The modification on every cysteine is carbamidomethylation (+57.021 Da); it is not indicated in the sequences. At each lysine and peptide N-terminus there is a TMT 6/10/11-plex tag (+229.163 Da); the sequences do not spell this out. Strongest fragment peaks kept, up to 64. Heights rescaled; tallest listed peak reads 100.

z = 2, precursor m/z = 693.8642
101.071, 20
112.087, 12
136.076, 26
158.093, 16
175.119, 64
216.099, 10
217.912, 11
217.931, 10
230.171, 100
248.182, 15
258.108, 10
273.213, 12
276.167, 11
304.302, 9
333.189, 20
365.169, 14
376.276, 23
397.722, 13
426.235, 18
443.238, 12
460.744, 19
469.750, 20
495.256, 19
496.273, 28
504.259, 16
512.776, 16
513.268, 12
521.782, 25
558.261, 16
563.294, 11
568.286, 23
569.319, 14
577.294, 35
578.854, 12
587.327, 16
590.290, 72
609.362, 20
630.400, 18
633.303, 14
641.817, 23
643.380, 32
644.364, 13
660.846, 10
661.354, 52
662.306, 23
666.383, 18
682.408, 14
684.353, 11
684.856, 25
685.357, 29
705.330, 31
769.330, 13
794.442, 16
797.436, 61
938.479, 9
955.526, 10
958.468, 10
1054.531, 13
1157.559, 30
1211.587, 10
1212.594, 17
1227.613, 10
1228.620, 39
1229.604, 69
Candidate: PGNALDQESAR - confident
Modifications: only the fixed ones
Precursor mass error: +2.6 ppm
Explained intensity: 36%
Protein match: DIS3 homolog, exosome endoribonuclease and 3'-5' exoribonuclease (Dis3, F7EPZ4)
Taxon: Rattus norvegicus
Observed mass: 1385.714 Da
Peaks accounted for: {"230.171": "cleaved tag", "590.290": "y5", "175.119": "y1", "797.436": "b6", "705.330": "y6", "685.357": "prec-NH3 2+", "684.856": "prec-H2O 2+", "333.189": "y3", "101.071": "imm Q", "1212.594": "b10", "158.093": "y1-NH3", "682.408": "b5", "569.319": "b4", "1054.531": "b8", "112.087": "imm R-NH3"}

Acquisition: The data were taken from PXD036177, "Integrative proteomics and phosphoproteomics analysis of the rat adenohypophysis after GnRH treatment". organism=Rattus norvegicus. Sample details: material: adenohypophysis; multiplexed conditions: negative control and GnRH (gonadorelin) treated. The protease here was trypsin. Fragmentation by HCD; spectra measured on Q Exactive HF.